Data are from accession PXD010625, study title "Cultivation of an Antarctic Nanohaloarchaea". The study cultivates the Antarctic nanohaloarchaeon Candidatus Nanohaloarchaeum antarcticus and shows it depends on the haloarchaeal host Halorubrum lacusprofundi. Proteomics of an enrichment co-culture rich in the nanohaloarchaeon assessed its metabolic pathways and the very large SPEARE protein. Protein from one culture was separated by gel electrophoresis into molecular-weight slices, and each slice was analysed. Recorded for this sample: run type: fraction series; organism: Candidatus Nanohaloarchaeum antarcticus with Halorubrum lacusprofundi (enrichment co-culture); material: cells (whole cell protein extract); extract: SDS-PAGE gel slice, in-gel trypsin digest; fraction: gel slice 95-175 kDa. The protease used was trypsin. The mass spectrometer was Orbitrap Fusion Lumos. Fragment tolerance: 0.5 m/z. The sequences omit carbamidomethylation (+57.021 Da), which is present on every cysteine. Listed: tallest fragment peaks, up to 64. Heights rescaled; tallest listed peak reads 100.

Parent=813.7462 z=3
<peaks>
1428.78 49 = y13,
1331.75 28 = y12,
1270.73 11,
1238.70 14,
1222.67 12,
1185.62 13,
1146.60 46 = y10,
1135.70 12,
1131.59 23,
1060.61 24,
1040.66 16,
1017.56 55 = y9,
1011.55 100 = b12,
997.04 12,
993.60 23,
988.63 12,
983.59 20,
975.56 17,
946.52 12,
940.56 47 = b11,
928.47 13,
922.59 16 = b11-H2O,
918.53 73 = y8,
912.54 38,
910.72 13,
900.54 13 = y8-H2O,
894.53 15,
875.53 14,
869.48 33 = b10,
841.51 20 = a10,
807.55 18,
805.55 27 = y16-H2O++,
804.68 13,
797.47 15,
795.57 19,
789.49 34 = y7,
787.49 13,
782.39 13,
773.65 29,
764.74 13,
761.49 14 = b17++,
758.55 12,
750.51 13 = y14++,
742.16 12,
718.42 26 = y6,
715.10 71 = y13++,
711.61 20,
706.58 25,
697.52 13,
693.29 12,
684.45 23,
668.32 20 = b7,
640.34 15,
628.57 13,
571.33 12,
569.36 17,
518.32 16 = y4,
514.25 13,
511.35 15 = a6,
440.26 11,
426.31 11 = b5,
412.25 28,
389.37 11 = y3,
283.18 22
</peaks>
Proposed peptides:
- VPGATIEGSGAAPGQEVEATVELEK (0.99)
Elemental formula: C104H171N27O40; Matched intensity: 52%; Cleavages seen: 13 of 24; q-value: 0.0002; Neutral mass: 2438.217 Da; Residues whose order the peaks leave open: V1-T5, I6-E7, G8-G10, G14-Q15, T20-V21, L23-K25